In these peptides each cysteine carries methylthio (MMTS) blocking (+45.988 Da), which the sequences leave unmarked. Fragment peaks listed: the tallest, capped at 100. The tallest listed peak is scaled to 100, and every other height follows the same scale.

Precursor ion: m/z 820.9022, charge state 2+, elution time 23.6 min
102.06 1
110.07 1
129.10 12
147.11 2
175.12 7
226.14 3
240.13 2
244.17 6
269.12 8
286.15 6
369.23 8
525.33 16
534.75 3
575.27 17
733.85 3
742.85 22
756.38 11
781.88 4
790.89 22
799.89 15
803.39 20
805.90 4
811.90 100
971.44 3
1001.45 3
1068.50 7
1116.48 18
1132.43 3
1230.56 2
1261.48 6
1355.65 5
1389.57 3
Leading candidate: ERPSVESSEDRPPR
Est. probability: 90%
Other contenders: n/a
Calculated monoisotopic mass: 1639.7914 Da; Explained intensity: 54%; Protein: Eukaryotic translation initiation factor 3 subunit A (EIF3A, A0A8V0XE72); Organism: Gallus gallus; Measured neutral mass: 1639.790 Da; Order not shown by the fragments: P3-E9
Annotated peaks:
a1 102.06
y1 175.12
b2-NH3 269.12
b2 286.15
y3 369.23
y4 525.33
b13^2+ 733.85
y13^2+ 756.38
precursor-H2O^2+ 811.90
b9 1001.45
b10 1116.48
y12 1355.65

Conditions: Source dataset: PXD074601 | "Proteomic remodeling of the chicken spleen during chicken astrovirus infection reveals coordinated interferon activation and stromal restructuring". This one is from Gallus gallus. Enzyme used for proteolysis: trypsin. Acquisition instrument: Q Exactive.